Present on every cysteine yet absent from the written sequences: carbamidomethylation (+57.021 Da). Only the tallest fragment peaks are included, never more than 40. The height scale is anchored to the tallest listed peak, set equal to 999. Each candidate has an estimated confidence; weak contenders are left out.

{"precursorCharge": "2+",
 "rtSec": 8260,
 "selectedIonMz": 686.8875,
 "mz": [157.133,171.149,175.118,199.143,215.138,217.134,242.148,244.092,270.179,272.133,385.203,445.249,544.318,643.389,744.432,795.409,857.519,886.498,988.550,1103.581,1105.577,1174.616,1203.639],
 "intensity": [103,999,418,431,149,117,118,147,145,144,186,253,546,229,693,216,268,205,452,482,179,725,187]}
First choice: VVADMLTVVGVNR, 0.99
Precursor mass error: +4.4 ppm
Protein match: Ribose-phosphate pyrophosphokinase (prs, Q9HVC5)
Position in protein: 112-124
Protein's organism: Pseudomonas aeruginosa
Annotated peaks: a2 = 171.15; y1 = 175.12; b2 = 199.14; internal LT = 215.14; b3 = 270.18; y2-NH3 = 272.13; b4 = 385.20; y4 = 445.25; y5 = 544.32; y6 = 643.39; y7 = 744.43; y8 = 857.52; y9 = 988.55; y10 = 1103.58; y11 = 1174.62

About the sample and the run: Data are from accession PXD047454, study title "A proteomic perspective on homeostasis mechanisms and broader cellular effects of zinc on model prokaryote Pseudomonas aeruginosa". Sampled organism(s): Pseudomonas aeruginosa PAO1. Sample conditions: material: cells; medium: M9 minimal medium; time: 16 h (mid-log phase). Proteolysis was carried out with trypsin. The instrument in this experiment was Q Exactive.